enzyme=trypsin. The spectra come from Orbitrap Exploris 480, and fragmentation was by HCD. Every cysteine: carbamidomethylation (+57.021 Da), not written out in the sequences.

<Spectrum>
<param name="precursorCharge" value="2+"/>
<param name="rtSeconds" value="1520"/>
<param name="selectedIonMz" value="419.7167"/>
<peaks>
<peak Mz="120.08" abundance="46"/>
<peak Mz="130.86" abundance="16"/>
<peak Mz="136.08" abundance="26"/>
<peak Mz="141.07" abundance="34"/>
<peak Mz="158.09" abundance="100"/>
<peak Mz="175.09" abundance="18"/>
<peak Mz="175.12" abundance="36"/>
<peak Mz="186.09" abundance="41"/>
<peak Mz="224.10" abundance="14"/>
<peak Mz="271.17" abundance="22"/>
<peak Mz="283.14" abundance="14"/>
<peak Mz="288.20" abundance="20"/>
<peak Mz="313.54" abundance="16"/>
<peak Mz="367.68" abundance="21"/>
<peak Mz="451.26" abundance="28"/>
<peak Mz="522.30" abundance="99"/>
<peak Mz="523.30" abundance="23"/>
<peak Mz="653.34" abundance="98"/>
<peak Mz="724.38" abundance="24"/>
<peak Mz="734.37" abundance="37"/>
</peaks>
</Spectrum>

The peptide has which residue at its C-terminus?
R (arginine).

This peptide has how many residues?
Its length is 7 residues.

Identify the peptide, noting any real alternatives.
NAMAYLR (99%)

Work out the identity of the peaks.
136.08,Y immonium
158.09,a(2)
175.12,y(1)
186.09,b(2)
271.17,y(2)-NH3
288.20,y(2)
451.26,y(3)
522.30,y(4)
653.34,y(5)
724.38,y(6)

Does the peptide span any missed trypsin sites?
None.

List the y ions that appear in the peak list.
y1, y2, y3, y4, y5 and y6.

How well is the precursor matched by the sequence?
Expected m/z 419.7156; deviation +2.5 ppm.

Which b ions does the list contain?
b2.